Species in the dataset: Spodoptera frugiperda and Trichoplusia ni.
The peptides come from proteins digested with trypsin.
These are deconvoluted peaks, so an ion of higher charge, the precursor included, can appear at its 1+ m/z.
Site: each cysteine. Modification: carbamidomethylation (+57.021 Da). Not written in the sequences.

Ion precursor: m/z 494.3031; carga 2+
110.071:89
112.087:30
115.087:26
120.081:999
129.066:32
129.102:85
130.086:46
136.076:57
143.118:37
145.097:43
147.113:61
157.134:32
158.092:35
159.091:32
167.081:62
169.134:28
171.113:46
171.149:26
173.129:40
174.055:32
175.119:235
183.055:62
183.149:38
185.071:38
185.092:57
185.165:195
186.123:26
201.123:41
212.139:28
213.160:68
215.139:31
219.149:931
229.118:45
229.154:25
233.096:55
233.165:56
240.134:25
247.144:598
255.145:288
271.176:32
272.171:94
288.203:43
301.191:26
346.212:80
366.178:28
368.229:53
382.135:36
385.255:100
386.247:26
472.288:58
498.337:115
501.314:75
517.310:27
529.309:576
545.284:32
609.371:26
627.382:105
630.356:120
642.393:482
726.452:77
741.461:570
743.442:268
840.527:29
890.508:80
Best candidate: FVVIGSLPR
Match confidence: 0.99
Not ruled out: -
Monoisotopic mass: 986.5913 Da
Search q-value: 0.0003
From protein: Dynein axonemal assembly factor 10 (LOC118275292, A0A2H1W1I8)
Precursor neutral mass: 986.592 Da
Order taken from the database: none
Ions assigned: 175.119 -> y1; 272.171 -> y2; 385.255 -> y3; 472.288 -> y4; 529.309 -> y5; 642.393 -> y6; 741.461 -> y7; 840.527 -> y8; 247.144 -> b2; 346.212 -> b3; 158.092 -> y1-NH3; 255.145 -> y2-NH3; 368.229 -> y3-NH3; 219.149 -> a2; 143.118 -> IG-CO internal; 171.113 -> IG internal; 173.129 -> SL-CO internal; 185.165 -> VI-CO internal; 201.123 -> SL internal; 213.160 -> VI internal; 112.087 -> imm R-NH3; 120.081 -> imm F